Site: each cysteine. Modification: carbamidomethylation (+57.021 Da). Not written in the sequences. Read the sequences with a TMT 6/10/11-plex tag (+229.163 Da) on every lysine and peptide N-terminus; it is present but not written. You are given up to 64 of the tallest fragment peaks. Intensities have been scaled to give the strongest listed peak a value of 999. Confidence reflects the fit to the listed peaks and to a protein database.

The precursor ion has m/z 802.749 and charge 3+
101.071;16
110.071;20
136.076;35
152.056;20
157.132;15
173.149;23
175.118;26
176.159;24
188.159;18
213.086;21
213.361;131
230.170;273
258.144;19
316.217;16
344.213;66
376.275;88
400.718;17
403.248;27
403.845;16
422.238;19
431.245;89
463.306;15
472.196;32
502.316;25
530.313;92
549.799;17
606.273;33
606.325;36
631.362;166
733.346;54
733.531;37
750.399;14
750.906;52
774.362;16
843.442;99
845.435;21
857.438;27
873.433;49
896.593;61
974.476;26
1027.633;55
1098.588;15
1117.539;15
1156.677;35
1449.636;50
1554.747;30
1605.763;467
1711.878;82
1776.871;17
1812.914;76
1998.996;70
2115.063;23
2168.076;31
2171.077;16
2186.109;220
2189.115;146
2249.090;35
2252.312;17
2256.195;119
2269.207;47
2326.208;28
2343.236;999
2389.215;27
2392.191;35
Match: NSVTPDMM[Oxidation]EEMYKK 0.90 / NSVTPDM[Oxidation]MEEMYKK 0.05
PTMs: oxidation on M8 | Monoisotopic mass: 2405.2249 Da | Explained intensity: 30% | From protein: Large ribosomal subunit protein uL18 (RPL5, P46777) | Location: 229-242 | Precursor neutral mass: 2405.225 Da
Explained peaks, taking the likeliest candidate:
230.17 cleaved tag
631.36 b(4)
843.44 b(6)
530.31 b(3)
431.25 b(2)
376.28 y(1)
1711.88 y(10)-CH4SO
1812.91 y(11)-CH4SO
344.21 b(1)
896.59 y(3)
1027.63 y(4)
733.53 y(2)
136.08 Y immonium
1156.68 y(5)
403.25 a(2)
974.48 b(7)
502.32 a(3)
316.22 a(1)

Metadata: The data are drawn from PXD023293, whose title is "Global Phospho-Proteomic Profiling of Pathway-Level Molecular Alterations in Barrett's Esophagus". The biological material was derived from Homo sapiens. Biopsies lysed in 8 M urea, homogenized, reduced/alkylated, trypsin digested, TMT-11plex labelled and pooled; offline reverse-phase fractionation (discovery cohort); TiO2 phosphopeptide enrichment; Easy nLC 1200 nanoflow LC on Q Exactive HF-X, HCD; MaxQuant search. Experimental condition: material: esophageal biopsy; multiplexed: Barrett's esophagus, paired adjacent normal and non-Barrett's control biopsies. Digestion of the proteins employed trypsin. Run on Q Exactive HF-X. The peak lists were processed by MaxQuant, which moves fragments of known charge to their 1+ m/z.